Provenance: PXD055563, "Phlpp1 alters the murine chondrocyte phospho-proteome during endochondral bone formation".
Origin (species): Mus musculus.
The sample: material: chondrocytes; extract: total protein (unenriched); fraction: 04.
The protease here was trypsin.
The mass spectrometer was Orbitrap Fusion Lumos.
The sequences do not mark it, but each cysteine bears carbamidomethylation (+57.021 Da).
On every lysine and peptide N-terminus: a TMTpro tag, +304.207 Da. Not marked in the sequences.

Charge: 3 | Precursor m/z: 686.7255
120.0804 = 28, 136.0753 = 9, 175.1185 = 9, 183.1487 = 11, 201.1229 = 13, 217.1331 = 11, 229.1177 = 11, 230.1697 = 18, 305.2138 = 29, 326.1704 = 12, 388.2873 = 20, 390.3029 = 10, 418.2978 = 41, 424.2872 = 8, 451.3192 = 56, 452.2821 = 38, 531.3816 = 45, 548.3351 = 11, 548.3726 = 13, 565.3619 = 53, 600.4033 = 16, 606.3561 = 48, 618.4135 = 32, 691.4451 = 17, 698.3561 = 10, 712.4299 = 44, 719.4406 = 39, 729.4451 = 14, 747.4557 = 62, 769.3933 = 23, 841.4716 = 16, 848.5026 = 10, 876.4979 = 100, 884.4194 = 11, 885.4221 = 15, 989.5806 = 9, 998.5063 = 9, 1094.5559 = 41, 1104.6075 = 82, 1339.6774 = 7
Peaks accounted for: 451.32: y1 +K; 565.36: y2 +N; 712.43: y3 +F; 841.47: y4 +E; 418.30: b1 +L; 531.38: b2 +L; 618.41: b3 +S; 747.46: b4 +E; 876.50: b5 +E; 989.58: b6 +L; 1104.61: b7 +D; 548.34: y2-NH3; 600.40: b3-H2O; 729.45: b4-H2O; 390.30: a1; 848.50: a5; 201.12: int LS; 229.12: int LD; 120.08: imm F; 305.21: intact tag
Putative peptide: LLSEELDLEFNK
ID confidence: 0.99
Chemical formula: C81[13C]14H154N16[15N]4O29
Calculated mass: 2057.1542 Da
Precursor error: +0.2 ppm
Matched intensity: 65%
Bond coverage: 11 of 11
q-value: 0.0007
Organism: Mus musculus
Cleavage: one end was not made by the enzyme